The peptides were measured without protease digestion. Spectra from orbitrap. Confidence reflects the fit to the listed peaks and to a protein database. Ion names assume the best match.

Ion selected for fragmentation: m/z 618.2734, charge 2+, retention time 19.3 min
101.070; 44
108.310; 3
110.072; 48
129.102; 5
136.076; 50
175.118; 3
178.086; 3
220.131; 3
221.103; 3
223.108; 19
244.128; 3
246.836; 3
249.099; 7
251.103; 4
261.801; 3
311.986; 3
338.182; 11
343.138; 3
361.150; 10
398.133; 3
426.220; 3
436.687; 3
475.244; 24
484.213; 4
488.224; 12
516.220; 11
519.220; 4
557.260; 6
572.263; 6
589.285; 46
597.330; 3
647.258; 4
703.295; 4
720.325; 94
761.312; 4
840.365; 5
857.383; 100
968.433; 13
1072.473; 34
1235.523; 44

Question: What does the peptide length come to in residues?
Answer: Peptide length = 9 residues.

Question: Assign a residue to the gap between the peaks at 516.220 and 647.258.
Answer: The interval measures 131.038 and matches methionine (M), residue mass 131.040.

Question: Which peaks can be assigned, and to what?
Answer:
- 101.070: Imm-Q
- 110.072: Imm-H
- 136.076: Imm-Y
- 223.108: a(2)
- 251.103: b(2)
- 338.182: y(2)
- 361.150: b(3)-H2O
- 475.244: y(3)
- 488.224: a(4)
- 516.220: b(4)
- 519.220: b(8)-NH3(2+)
- 572.263: y(4)-NH3
- 589.285: y(4)
- 647.258: b(5)
- 703.295: y(5)-NH3
- 720.325: y(5)
- 840.365: y(6)-NH3
- 857.383: y(6)
- 1072.473: y(8)

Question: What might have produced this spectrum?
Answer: YSQHMNHRY [99%]

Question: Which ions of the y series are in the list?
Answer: y2, y3, y4, y5, y6 and y8.

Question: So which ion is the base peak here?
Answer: m/z 857.383 is identified as y(6), representing the last 6 residues (HMNHRY), charge 1+.

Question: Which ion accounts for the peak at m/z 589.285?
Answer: m/z 589.285 is y(4): the last 4 residues (NHRY), charge 1+.